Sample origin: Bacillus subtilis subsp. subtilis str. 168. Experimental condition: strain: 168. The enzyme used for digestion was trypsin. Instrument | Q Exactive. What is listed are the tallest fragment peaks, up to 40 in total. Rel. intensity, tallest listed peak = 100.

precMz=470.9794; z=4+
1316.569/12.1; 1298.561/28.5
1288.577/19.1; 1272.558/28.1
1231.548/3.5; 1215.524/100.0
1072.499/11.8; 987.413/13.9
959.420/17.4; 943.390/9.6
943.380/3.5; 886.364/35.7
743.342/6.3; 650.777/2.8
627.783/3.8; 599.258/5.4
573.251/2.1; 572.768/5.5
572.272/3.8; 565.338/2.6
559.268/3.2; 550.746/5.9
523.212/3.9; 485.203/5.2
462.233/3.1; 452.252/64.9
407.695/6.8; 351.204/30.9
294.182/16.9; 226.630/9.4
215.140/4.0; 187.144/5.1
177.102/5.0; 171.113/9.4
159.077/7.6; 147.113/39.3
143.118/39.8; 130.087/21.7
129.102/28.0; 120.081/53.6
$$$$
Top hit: AVASSFGLDTIDTLTGFK and a calcium ion in place of two protons (+37.947 Da), position not fixed by the fragments, 0.90
Taxon: Bacillus subtilis
Peaks accounted for: {"b12+": 1215.52, "y4+": 452.25, "Imm-F": 120.08, "a2+": 143.12, "y1+": 147.11, "b9+": 886.36, "y3+": 351.20, "b13-H2O+": 1298.56, "y1-H2O+": 129.10, "y1-NH3+": 130.09, "a13+": 1288.58, "a10+": 959.42, "y2+": 294.18, "b10+": 987.41, "b13+": 1316.57, "b2+": 171.11, "y4++": 226.63, "internal AS": 159.08, "internal TI-CO": 187.14, "internal TI": 215.14, "y5+": 565.34}